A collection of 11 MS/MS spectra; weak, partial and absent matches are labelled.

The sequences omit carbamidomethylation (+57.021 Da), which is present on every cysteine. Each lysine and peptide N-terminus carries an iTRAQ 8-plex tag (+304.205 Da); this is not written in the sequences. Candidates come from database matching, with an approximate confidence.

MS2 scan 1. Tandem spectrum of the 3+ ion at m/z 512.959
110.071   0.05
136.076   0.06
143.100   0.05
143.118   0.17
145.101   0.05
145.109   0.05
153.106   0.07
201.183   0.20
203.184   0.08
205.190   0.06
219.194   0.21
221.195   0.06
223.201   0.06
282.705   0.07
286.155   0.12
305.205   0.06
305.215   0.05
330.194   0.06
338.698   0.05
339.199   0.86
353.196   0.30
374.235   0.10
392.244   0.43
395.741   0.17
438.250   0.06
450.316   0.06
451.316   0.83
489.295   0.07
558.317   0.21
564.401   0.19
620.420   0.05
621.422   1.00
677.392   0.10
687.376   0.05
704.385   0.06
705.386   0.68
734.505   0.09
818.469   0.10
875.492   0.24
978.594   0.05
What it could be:
#1 SPS(ph)FIGLK 98%
Peak annotations: 451.316 [y1 +K], 564.401 [y2 +L], 282.705 [y2 2+], 621.422 [y3 +G], 734.505 [y4 +I], 392.244 [b1 +S], 489.295 [b2 +P], 558.317 [b3-H3PO4], 705.386 [b4-H3PO4], 818.469 [b5-H3PO4], 875.492 [b6-H3PO4], 305.215 [cleaved tag]

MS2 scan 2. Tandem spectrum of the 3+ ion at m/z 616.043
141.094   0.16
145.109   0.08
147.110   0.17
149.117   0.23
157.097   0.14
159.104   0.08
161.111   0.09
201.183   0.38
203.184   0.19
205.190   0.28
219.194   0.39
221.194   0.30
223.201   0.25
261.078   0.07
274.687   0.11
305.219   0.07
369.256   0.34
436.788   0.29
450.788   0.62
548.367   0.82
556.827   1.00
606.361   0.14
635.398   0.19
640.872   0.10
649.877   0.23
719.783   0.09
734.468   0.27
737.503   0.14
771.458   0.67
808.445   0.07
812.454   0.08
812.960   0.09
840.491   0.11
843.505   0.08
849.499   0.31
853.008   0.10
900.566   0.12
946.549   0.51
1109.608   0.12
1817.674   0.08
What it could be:
#1 KYPDVSPK 99%
Peak annotations: 548.367 [y2 +PK], 274.687 [y2 2+], 635.398 [y3 +S], 734.468 [y4 +V], 849.499 [y5 +D], 946.549 [y6 +P], 1109.608 [y7 +Y], 737.503 [b1 +K], 369.256 [b1 2+], 900.566 [b2 +Y], 450.788 [b2 2+], 556.827 [b4 2+ +PD], 606.361 [b5 2+ +V], 649.877 [b6 2+ +S], 640.872 [b6-H2O 2+]

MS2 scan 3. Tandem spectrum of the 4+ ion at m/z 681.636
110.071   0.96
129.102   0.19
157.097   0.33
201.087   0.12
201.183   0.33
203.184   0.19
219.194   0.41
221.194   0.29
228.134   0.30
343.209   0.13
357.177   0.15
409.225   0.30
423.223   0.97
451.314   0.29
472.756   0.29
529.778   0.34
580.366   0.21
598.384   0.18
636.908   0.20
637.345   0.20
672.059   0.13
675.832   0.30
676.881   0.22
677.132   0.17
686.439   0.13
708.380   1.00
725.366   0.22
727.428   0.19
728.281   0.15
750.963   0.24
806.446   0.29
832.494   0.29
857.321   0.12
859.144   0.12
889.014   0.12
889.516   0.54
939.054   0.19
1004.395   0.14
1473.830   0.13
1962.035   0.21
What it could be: no peptide assigned

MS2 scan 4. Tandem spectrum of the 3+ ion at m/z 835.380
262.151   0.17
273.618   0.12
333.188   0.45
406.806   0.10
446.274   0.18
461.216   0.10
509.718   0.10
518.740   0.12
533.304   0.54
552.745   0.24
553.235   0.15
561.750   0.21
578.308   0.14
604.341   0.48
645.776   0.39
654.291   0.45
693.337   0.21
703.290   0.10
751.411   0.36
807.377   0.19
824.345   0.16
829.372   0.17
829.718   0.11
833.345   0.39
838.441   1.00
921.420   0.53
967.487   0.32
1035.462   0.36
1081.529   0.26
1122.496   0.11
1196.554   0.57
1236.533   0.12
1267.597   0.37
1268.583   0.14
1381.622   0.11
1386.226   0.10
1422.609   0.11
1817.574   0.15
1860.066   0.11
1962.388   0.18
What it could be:
#1 GTDDNNNSNADNESFASIASR picked at isotope +1 99%
Peak annotations: 262.151 [y2 +SR], 333.188 [y3 +A], 446.274 [y4 +I], 533.304 [y5 +S], 604.341 [y6 +A], 751.411 [y7 +F], 838.441 [y8 +S], 967.487 [y9 +E], 1081.529 [y10 +N], 1196.554 [y11 +D], 1267.597 [y12 +A], 1381.622 [y13 +N], 578.308 [b3 +GTD], 693.337 [b4 +D], 807.377 [b5 +N], 921.420 [b6 +N], 1035.462 [b7 +N], 1122.496 [b8 +S], 1236.533 [b9 +N], 1422.609 [b11 +AD], 829.372 [precursor-NH3 3+], 829.718 [precursor-NH3 3+ M+1], 1268.583 [y12 M+1]

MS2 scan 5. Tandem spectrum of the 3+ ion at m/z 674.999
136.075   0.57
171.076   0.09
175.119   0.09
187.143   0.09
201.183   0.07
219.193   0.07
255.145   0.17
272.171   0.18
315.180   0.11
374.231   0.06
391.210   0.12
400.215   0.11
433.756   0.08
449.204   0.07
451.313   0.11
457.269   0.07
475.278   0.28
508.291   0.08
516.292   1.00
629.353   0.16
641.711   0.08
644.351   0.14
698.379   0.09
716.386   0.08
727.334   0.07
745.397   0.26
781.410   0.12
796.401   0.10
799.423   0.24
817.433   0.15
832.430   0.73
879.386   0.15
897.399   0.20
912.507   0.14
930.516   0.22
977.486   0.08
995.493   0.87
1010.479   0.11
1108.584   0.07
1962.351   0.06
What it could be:
#1 S(ph)TPGSTLYSTQPFPR 55%
#2 ST(ph)PGSTLYSTQPFPR 40%
These differ only in where the modification sits.
Peak annotations (first sequence): 175.119 [y1 +R], 272.171 [y2 +P], 516.292 [y4 +PF], 644.351 [y5 +Q], 745.397 [y6 +T], 832.430 [y7 +S], 995.493 [y8 +Y], 1108.584 [y9 +L], 727.334 [b4], 255.145 [y2-NH3], 977.486 [y8-H2O], 475.278 [b2-H3PO4], 629.353 [b4-H3PO4], 716.386 [b5-H3PO4], 817.433 [b6-H3PO4], 897.399 [b6-H2O], 930.516 [b7-H3PO4], 1010.479 [b7-H2O], 136.075 [imm Y]

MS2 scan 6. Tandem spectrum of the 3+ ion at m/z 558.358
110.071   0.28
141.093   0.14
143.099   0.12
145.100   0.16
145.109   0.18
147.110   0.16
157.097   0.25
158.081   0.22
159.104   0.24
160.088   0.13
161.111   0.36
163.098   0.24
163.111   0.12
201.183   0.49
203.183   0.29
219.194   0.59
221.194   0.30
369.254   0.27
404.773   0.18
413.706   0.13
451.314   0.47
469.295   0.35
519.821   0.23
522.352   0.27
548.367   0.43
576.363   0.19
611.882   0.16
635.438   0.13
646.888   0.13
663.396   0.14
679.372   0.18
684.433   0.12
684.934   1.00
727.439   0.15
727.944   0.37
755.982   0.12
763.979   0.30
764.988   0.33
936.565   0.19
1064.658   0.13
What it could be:
#1 KAETLAK 99%
Peak annotations: 451.314 [y1 +K], 522.352 [y2 +A], 635.438 [y3 +L], 936.565 [y6 +AET], 369.254 [b1 2+ +K], 404.773 [b2 2+ +A], 469.295 [b3 2+ +E], 519.821 [b4 2+ +T], 576.363 [b5 2+ +L], 611.882 [b6 2+ +A]

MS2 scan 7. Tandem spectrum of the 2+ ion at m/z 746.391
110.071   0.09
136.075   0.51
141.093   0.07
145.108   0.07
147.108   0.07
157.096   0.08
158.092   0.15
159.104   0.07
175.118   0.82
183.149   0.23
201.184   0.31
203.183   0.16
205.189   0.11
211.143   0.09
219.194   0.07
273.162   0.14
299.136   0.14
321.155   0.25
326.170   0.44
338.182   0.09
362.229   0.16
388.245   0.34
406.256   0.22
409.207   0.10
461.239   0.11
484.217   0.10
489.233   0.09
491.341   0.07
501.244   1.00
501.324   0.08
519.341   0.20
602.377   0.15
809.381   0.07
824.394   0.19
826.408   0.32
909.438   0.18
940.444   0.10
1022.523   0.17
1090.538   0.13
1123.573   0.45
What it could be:
#1 TLM(ox)PIDYYR 99%
Peak annotations: 175.118 [y1 +R], 338.182 [y2 +Y], 501.244 [y3 +Y], 826.408 [y6 +PID], 406.256 [b1 +T], 519.341 [b2 +L], 158.092 [y1-NH3], 321.155 [y2-NH3], 484.217 [y3-NH3], 809.381 [y6-NH3], 909.438 [y7-CH4SO], 1022.523 [y8-CH4SO], 501.324 [b2-H2O], 602.377 [b3-CH4SO], 491.341 [a2], 183.149 [internal PI-CO], 211.143 [internal PI], 326.170 [internal PID], 489.233 [internal PIDY], 136.075 [imm Y]

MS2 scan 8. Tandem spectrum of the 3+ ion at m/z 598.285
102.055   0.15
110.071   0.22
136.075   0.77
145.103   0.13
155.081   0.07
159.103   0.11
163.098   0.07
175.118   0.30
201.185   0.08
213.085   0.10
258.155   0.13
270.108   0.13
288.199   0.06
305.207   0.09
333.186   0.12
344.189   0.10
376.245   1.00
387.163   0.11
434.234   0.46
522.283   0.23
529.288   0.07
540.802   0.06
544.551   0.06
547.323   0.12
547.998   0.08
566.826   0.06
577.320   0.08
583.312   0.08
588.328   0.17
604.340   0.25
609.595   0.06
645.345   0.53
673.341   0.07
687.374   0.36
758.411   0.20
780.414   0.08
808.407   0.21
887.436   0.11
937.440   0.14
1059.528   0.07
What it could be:
#1 APDGYEAT(ph)GLTGTR 99%
Peak annotations: 175.118 [y1 +R], 333.186 [y3 +GT], 434.234 [y4 +T], 547.323 [y5 +L], 604.340 [y6 +G], 376.245 [b1 +A], 588.328 [b3 +PD], 645.345 [b4 +G], 808.407 [b5 +Y], 937.440 [b6 +E], 258.155 [y2-H2O], 687.374 [y7-H3PO4], 344.189 [y7-H3PO4 2+], 758.411 [y8-H3PO4], 887.436 [y9-H3PO4], 780.414 [a5], 213.085 [internal PD], 270.108 [internal PDG], 102.055 [imm E], 136.075 [imm Y], 305.207 [cleaved tag]

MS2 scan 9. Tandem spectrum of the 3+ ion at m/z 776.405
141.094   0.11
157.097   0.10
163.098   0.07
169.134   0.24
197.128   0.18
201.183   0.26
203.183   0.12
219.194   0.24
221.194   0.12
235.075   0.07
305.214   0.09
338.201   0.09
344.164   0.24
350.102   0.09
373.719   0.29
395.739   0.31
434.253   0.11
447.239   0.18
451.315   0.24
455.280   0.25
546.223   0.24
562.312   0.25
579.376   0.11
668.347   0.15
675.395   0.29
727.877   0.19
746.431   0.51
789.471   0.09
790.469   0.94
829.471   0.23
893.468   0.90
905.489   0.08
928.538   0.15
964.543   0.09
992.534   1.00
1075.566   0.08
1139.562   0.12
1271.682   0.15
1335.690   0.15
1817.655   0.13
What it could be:
#1 EQIAM(ox)VPVM(ox)SDPNQK 95%
Peak annotations: 451.315 [y1 +K], 579.376 [y2 +Q], 790.469 [y4 +PN], 395.739 [y4 2+], 905.489 [y5 +D], 1139.562 [y7 +M(ox)S], 668.347 [y9 2+ +PV], 434.253 [b1 +E], 562.312 [b2 +Q], 675.395 [b3 +I], 746.431 [b4 +A], 893.468 [b5 +M(ox)], 992.534 [b6 +V], 1335.690 [b9 +PVM(ox)], 1075.566 [y7-CH4SO], 1271.682 [y9-CH4SO], 829.471 [b5-CH4SO], 928.538 [b6-CH4SO], 964.543 [a6], 169.134 [internal VP-CO], 197.128 [internal VP], 235.075 [internal M(ox)S], 344.164 [internal M(ox)VP], 350.102 [internal M(ox)SD], 546.223 [internal PVM(ox)SD], 305.214 [cleaved tag]

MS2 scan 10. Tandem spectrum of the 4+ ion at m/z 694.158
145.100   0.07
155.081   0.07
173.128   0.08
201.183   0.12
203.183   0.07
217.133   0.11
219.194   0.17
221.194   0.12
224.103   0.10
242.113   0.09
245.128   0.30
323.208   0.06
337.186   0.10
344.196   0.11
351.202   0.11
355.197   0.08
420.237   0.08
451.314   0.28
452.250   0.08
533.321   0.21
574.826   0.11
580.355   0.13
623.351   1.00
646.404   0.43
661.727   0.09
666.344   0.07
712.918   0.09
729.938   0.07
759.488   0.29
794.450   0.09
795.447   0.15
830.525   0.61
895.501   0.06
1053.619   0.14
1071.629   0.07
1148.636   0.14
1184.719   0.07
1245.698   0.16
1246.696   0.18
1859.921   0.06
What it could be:
#1 DIILAPGSIPFVPPGVTVDEK picked at isotope +1 99%
Peak annotations: 451.314 [y1 +K], 580.355 [y2 +E], 794.450 [y4 +VD], 895.501 [y5 +T], 1148.636 [y8 +PGV], 574.826 [y8 2+], 1245.698 [y9 +P], 623.351 [y9 2+], 420.237 [b1 +D], 533.321 [b2 +I], 646.404 [b3 +I], 759.488 [b4 +L], 830.525 [b5 +A], 1071.629 [b8 +PGS], 1184.719 [b9 +I], 1053.619 [b8-H2O], 155.081 [internal PG], 217.133 [internal PF-CO], 224.103 [internal PGS-H2O], 242.113 [internal PGS], 245.128 [internal PF], 344.196 [internal PFV], 351.202 [internal VPPG], 355.197 [internal PGSI], 452.250 [internal PGSIP], 795.447 [y4 M+1], 1246.696 [y9 M+1]

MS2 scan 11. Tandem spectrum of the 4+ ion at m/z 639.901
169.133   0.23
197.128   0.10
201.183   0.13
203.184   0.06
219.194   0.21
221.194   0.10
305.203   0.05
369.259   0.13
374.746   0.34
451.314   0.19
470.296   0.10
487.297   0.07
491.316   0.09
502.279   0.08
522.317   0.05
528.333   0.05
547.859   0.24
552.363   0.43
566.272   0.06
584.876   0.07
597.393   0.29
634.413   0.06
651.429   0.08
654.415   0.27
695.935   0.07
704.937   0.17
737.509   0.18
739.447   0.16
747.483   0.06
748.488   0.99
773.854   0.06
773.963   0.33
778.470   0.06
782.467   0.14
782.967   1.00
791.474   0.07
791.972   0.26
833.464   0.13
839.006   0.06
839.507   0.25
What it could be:
#1 KPFIVNTSSIIPVTK 99%
Peak annotations: 451.314 [y1 +K], 552.363 [y2 +T], 651.429 [y3 +V], 748.488 [y4 +P], 374.746 [y4 2+], 737.509 [b1 +K], 369.259 [b1 2+], 491.316 [b3 2+ +PF], 547.859 [b4 2+ +I], 597.393 [b5 2+ +V], 654.415 [b6 2+ +N], 704.937 [b7 2+ +T], 791.972 [b9 2+ +SS], 634.413 [y3-NH3], 695.935 [b7-H2O 2+], 739.447 [b8-H2O 2+], 782.967 [b9-H2O 2+], 839.507 [b10-H2O 2+], 169.133 [internal PV-CO], 197.128 [internal PV]

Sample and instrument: Organism of origin: Phaeodactylum tricornutum. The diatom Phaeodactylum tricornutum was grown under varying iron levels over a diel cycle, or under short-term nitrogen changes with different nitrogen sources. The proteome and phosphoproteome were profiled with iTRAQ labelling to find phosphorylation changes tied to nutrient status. The spectra were recorded on LTQ Orbitrap Velos.